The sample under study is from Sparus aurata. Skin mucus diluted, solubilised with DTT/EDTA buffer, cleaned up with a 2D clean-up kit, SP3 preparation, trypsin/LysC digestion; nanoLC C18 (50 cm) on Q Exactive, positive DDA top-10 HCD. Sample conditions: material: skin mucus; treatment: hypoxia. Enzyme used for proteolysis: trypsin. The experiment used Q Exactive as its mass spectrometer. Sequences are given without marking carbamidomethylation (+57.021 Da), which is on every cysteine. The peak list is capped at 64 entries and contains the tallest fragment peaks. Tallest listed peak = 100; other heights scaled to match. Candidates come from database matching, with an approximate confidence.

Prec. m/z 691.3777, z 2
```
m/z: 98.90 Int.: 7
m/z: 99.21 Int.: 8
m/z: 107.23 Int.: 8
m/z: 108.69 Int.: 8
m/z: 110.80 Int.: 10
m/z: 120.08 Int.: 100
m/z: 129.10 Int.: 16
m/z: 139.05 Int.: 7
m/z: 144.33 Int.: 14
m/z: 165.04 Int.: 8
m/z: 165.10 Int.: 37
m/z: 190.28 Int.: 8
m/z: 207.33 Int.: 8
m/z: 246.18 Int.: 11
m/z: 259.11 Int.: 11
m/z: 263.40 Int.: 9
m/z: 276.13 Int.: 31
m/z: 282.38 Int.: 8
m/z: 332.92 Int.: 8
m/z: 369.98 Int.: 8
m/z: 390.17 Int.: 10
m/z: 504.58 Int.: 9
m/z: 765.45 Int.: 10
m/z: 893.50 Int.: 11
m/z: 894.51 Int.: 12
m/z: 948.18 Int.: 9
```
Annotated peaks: F immonium at 120.08; y1-H2O at 129.10; y2 at 246.18; b2-NH3 at 259.11; b2 at 276.13; b3 at 390.17; y7 at 765.45; y8 at 893.50; y8 13C at 894.51
Candidate peptides:
1) FQNVQSATLFVK | fairly confident
Mods: none
Theoretical neutral mass: 1380.7402 Da
Intensity explained: 55%
Cleavages seen: 5 of 11
From protein: Thioredoxin-like 1 (TXNL1, A0A671V7N9)
Position in protein: 238-249
Neutral mass: 1380.741 Da